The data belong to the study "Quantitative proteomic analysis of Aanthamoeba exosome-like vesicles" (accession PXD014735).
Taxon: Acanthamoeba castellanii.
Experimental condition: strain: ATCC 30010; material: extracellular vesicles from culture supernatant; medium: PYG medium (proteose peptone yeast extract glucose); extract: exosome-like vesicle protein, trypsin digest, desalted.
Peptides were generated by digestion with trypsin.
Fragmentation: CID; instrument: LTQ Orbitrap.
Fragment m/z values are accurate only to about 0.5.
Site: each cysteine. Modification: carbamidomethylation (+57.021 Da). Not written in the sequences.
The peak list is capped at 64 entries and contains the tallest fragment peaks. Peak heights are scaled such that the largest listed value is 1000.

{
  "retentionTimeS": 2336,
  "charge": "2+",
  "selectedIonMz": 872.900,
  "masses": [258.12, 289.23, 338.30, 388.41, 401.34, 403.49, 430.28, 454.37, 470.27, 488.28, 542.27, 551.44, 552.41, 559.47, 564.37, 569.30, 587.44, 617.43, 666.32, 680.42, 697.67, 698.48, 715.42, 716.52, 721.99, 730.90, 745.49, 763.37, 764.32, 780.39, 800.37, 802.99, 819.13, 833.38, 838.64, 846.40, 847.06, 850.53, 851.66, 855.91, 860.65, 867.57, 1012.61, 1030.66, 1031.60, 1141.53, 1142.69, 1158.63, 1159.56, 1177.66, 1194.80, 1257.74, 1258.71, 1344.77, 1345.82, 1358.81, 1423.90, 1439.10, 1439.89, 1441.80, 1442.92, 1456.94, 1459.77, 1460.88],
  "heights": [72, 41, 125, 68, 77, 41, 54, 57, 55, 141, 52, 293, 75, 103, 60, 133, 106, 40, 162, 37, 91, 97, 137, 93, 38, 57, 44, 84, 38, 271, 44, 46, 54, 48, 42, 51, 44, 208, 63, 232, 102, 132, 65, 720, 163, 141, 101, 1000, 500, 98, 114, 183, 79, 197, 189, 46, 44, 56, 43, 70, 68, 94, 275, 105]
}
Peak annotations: 289.23 (y2), 388.41 (y3), 401.34 (b3), 470.27 (b4-18), 488.28 (b4), 551.44 (y4), 552.41 (y4 M+1), 559.47 (a5), 569.30 (b5-18), 587.44 (b5), 666.32 (y5), 698.48 (b6-17), 715.42 (b6), 850.53 (y7-17 or a7), 867.57 (y7), 1012.61 (y8-18), 1030.66 (y8), 1031.60 (y8 M+1), 1141.53 (y9-17), 1142.69 (y9-17 M+1), 1158.63 (y9), 1159.56 (y9 M+1), 1177.66 (b10-17), 1257.74 (y10), 1258.71 (y10 M+1), 1344.77 (y11), 1345.82 (y11 M+1), 1441.80 (y12-18), 1442.92 (y12-18 M+1), 1459.77 (y12), 1460.88 (y12 M+1)
Proposed peptide: WVDSVQYSNDYVNR, confident, 99%
Mods: none
Chemical formula: C77H109N21O26
Calculated mass: 1743.7853 Da
Share of listed intensity explained: 71%
Bond coverage: 10 of 13
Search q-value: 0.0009
From protein: Leucine-binding protein domain-containing protein (ACA1_109120, L8GCL7)
Location: 514-527
Taxon: Acanthamoeba castellanii